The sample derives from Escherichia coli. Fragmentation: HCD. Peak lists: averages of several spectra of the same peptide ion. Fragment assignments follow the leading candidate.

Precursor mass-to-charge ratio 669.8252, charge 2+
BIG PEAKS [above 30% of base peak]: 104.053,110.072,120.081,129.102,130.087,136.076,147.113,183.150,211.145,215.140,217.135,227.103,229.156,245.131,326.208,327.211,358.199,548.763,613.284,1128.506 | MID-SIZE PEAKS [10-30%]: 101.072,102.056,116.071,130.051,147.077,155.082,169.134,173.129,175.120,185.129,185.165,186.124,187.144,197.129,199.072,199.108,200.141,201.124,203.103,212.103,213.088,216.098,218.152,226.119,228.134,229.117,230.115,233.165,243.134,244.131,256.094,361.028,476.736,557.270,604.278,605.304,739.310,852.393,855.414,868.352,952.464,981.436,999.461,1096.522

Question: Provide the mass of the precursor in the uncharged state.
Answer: 1337.636 Da, obtained as 2 × (m/z − 1.00728).

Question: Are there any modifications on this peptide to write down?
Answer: Yes, this peptide has glutathionylation on C5.

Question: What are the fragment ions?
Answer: 102.056 is immonium E, 120.081 is immonium F, 129.102 is y(1)-H2O, 130.087 is y(1)-NH3, 147.113 is y(1), 183.150 is a(2), 200.141 is y(2)-H2O, 201.124 is y(2)-NH3, 211.145 is b(2), 218.152 is y(2), 604.278 is y(8)-H2O++, 613.284 is y(8)++, 868.352 is y(5), 981.436 is y(6), 1128.506 is y(7)

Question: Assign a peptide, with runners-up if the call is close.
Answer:
#1 LPFIC[Glutathione]ELAK (99%)

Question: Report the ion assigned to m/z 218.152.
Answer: The identity of the m/z 218.152 peak is y(2): the last 2 residues (AK), charge 1+.

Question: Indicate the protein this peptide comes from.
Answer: Fumarate reductase flavoprotein subunit (frdA, P00363), residues 329 to 337.

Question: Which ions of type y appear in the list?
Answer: y1, y2, y5, y6, y7 and y8.

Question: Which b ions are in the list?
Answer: b2.